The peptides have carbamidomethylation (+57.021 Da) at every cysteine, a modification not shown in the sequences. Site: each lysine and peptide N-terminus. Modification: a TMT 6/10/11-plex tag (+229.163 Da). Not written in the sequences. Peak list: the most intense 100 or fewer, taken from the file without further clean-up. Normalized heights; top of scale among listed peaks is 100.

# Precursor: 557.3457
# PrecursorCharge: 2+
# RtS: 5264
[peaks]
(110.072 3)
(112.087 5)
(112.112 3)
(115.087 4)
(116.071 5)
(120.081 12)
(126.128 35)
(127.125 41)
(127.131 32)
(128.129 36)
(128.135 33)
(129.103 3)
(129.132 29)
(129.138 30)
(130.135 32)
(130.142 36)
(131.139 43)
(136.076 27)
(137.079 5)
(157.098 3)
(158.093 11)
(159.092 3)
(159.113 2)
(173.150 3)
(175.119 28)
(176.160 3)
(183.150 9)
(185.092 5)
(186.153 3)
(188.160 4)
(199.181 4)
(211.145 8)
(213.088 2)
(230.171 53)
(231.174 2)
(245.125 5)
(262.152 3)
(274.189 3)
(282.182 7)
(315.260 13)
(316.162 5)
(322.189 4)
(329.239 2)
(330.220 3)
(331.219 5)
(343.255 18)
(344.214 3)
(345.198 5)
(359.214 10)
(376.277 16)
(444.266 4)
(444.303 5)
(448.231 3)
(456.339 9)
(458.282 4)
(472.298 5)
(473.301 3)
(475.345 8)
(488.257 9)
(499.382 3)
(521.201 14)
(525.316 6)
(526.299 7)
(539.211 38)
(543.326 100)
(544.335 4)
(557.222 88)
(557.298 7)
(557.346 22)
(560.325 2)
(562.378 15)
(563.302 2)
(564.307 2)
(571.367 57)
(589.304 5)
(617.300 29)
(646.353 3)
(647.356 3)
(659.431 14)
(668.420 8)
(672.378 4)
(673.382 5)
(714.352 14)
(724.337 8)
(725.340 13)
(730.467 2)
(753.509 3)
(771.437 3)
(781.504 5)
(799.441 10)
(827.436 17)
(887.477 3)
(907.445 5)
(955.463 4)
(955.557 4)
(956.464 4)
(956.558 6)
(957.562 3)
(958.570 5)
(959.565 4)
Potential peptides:
#1 IIDPLASR 0.99
PTMs: only the fixed ones
Calculated monoisotopic mass: 1112.6756 Da
Error: +1.1 ppm
Share of listed intensity explained: 57%
Organism: Saccharomyces cerevisiae
Precursor neutral mass: 1112.677 Da
Residues the ladder does not order: none
Marked peaks: 112.087 is imm R-17, 126.128 is reporter ion, 127.125 is reporter ion, 127.131 is reporter ion, 128.129 is reporter ion, 128.135 is reporter ion, 129.132 is reporter ion, 129.138 is reporter ion, 130.135 is reporter ion, 130.142 is reporter ion, 131.139 is reporter ion, 158.093 is y1-17, 175.119 is y1, 230.171 is whole tag, 231.174 is whole tag isotope, 245.125 is y2-17, 262.152 is y2, 282.182 is int(PLA), 315.260 is a1, 316.162 is y3-17, 343.255 is b1, 456.339 is b2, 525.316 is y5-18, 526.299 is y5-17, 543.326 is y5, 557.346 is prec^2+, 571.367 is b3, 668.420 is b4, 753.509 is a5, 771.437 is y7, 781.504 is b5

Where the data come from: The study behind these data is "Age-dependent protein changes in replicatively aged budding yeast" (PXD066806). Sample species: Saccharomyces cerevisiae. Experimental condition: strain: BY4743 (diploid); material: isolated nuclei. The proteins were cleaved with trypsin. MS instrument: Q Exactive.